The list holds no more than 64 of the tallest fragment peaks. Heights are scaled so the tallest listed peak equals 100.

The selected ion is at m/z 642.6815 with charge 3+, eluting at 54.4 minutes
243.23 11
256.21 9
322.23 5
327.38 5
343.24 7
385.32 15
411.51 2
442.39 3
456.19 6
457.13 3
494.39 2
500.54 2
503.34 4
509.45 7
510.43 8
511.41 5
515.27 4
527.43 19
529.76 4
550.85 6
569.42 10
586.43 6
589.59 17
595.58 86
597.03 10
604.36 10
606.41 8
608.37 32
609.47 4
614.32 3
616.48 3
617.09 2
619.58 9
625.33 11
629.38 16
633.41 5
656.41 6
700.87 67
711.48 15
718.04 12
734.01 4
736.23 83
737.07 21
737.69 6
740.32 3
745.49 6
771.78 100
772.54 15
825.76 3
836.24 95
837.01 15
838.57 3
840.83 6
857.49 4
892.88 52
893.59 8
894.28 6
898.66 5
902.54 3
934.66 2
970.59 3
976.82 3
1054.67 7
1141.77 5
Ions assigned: 616.48 is y6 | 772.54 is y7 +R | 550.85 is y10++ +AEQ | 608.37 is y11++ +D | 700.87 is y13++ +IA | 736.23 is y14++ +A | 771.78 is y15++ +A | 836.24 is y16++ +E | 892.88 is y17++ +L | 595.58 is y17+++ | 256.21 is b3 +AAL | 385.32 is b4 +E | 527.43 is b6 +AA | 711.48 is b8 +IA
Candidates, best first:
1) AALEAAIADAEQRGELAVK (firm)
Calculated mass: 1925.0218 Da
Precursor error: +0.4 ppm
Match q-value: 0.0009
Source protein: Keratin, type II cytoskeletal 8 (KRT8, A0A8C0TLW9)
Position in protein: 337-355
Measured neutral mass: 1925.023 Da
Residues whose order the peaks leave open: I7-A8, A10-Q12, G14-K19

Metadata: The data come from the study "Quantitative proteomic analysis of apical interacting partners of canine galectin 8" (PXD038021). In terms of species, the sample is from Canis lupus familiaris. Sample conditions: treatment: GST-galectin 8 pull-down; extract: apical biotinylation and two-step affinity purification. The digesting enzyme was trypsin. MS/MS on LTQ Orbitrap Elite, fragmentation by CID. MS2 resolution: low (0.5 m/z tolerance).